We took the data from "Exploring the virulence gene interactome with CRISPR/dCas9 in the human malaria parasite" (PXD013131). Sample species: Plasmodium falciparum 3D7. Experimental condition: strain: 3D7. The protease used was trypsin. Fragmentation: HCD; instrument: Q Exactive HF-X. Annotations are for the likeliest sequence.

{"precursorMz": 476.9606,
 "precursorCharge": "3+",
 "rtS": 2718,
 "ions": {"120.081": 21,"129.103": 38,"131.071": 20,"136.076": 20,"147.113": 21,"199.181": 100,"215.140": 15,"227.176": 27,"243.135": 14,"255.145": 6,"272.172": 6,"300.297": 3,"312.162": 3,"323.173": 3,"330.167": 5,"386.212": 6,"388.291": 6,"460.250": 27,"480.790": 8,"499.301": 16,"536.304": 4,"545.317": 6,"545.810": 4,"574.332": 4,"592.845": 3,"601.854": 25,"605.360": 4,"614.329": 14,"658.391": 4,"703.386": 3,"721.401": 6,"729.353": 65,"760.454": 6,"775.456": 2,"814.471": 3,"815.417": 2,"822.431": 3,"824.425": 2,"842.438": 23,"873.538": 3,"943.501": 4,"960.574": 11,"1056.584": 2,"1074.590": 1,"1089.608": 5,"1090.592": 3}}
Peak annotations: 199.18 -> a2, 129.10 -> y1-18, 227.18 -> b2, 601.85 -> y10^2, 147.11 -> y1, 960.57 -> y8, 480.79 -> y8^2, 545.32 -> y9^2, 388.29 -> y3, 760.45 -> y6, 330.17 -> int(LES), 1089.61 -> y9, 536.30 -> y9-18^2, 658.39 -> y11^2, 592.85 -> y10-18^2, 873.54 -> y7
Candidates:
  LILESLEKDKLK - 99%
Mods: none; Chemical formula: C65H117N15O20; Calculated mass: 1427.8599 Da; Backbone bonds with an ion: 8 of 11; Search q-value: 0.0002; Measured neutral mass: 1427.860 Da